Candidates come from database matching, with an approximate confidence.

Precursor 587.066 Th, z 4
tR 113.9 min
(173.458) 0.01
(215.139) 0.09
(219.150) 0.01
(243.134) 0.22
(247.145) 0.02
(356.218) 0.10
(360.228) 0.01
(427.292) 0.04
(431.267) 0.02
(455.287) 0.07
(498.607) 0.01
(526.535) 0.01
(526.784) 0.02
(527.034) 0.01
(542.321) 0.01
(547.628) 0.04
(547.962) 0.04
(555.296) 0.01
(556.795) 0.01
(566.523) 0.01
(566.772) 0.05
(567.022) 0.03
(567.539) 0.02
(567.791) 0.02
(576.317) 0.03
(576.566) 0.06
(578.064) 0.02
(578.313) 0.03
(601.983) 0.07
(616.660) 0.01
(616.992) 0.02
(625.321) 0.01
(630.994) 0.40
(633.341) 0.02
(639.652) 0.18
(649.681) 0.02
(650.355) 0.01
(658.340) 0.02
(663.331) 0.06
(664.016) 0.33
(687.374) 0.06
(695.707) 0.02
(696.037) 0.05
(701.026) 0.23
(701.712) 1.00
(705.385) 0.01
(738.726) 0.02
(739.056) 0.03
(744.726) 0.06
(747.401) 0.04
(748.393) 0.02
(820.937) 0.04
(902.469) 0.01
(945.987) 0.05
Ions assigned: 215.139 a2 | 243.134 b2 | 356.218 b3 | 427.292 a4 | 455.287 b4 | 498.607 y13 3+ | 526.535 y18 4+ | 526.784 y18 4+ isotope | 527.034 y18 4+ 2nd isotope | 542.321 b5 | 547.628 y14 3+ | 547.962 y14 3+ isotope | 555.296 y10 2+ | 601.983 y15 3+ | 630.994 y16 3+ | 633.341 y11 2+ | 664.016 y17 3+ | 687.374 b6-H2O | 701.712 y18 3+ | 705.385 b6 | 744.726 y19 3+ | 747.401 y13 2+ | 820.937 y14 2+ | 902.469 y15 2+ | 945.987 y16 2+
Potential peptides:
  LELVSYFGK(+43.01)RPPGVLHC(+57.02)TTK	0.40
  something else	0.60
Precursor neutral mass: 2344.235 Da

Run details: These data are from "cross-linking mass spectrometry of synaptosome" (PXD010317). Biological source: Mus musculus. Cross-linking mass spectrometry with the MS-cleavable cross-linker DSSO was used to map protein-protein interactions and complex architecture in synaptosome and microsome fractions from mouse hippocampus and cerebellum. Each preparation was fractionated by strong cation exchange and the later, higher-charged fractions were analysed by LC-MS. Recorded for this sample: run type: fraction series; strain: C57BL/6; material: hippocampus; extract: synaptosome fraction; treatment: DSSO cross-linking; fraction: SCX fraction 18. Digestion of the proteins employed trypsin. Instrument = LTQ Orbitrap Elite; fragmentation = CID.